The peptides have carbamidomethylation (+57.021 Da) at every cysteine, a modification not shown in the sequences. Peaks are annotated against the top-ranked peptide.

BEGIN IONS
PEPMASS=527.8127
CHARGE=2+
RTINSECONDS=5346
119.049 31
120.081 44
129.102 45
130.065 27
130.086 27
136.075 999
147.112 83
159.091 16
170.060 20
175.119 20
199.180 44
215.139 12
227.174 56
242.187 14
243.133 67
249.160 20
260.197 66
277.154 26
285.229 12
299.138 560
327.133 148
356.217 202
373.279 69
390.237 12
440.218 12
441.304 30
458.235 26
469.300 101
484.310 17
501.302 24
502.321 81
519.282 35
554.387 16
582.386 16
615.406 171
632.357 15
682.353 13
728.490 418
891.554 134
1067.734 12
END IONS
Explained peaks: 147.112 is y1 +K; 260.197 is y2 +L; 373.279 is y3 +L; 502.321 is y4 +E; 615.406 is y5 +L; 728.490 is y6 +I; 891.554 is y7 +Y; 327.133 is b2 +YY; 440.218 is b3 +I; 129.102 is y1-H2O; 130.086 is y1-NH3; 242.187 is y2-H2O; 484.310 is y4-H2O; 299.138 is a2; 199.180 is internal IL-CO; 215.139 is internal LE-CO; 227.174 is internal IL; 243.133 is internal LE; 249.160 is internal YI-CO; 277.154 is internal YI; 356.217 is internal ILE; 390.237 is internal YIL; 469.300 is internal ILEL; 519.282 is internal YILE; 136.075 is imm. Y
Best candidate: YYILELLK
Posterior probability: 0.99
Molecular formula: C53H83N9O13; Precursor error: -0.2 ppm; Intensity explained: 91%; Backbone bonds with an ion: 7 of 7; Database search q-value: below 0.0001; Protein: non-specific serine/threonine protein kinase (AXG93_1617s1020, A0A176W6M7); Location: 218-225; Taxon: Marchantia polymorpha; Precursor neutral mass: 1053.611 Da; Order not shown by the fragments: none

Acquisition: The sample was prepared from Marchantia polymorpha. Recorded for this sample: run type: fraction series; material: thallus with rhizoids; pooled conditions: Tak-1, Tak-2, Mpfer-1, Mpmri-1; extract: strong cation exchange fractionation; fraction: SCX fraction 8. Protease for the digest: trypsin. The spectra come from Q Exactive Plus, and fragmentation was by HCD.